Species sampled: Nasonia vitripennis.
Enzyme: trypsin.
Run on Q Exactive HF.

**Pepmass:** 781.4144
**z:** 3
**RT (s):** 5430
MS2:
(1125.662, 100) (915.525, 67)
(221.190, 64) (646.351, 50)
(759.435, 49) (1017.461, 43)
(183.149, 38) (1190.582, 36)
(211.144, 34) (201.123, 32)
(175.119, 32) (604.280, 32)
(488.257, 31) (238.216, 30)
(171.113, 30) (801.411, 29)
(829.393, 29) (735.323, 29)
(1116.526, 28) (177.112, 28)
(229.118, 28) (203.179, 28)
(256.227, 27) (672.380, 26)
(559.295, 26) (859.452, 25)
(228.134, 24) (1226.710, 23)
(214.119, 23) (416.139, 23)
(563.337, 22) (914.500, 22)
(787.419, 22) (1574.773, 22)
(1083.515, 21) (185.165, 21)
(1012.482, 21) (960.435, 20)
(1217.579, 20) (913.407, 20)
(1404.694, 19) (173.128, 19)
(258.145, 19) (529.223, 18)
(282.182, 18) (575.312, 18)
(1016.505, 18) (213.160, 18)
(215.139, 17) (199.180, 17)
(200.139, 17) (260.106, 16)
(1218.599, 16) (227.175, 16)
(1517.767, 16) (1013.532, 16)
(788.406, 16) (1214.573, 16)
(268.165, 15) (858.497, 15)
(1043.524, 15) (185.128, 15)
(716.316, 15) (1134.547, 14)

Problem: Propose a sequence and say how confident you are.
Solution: {"AHGWTYLMGVTPLGVLAELTGR": 0.99}

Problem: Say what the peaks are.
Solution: 175.119 (y1+); 258.145 (internal-GVT); 268.165 (internal-PLG); 563.337 (y11++); 575.312 (y5+); 646.351 (y6+); 716.316 (b6+); 759.435 (y7+); 829.393 (b7+); 858.497 (y8+); 915.525 (y9+); 960.435 (b8+); 1017.461 (b9+); 1116.526 (b10+); 1125.662 (y11+); 1217.579 (b11+); 1226.710 (y12+)

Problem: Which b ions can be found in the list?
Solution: b6, b7, b8, b9, b10 and b11.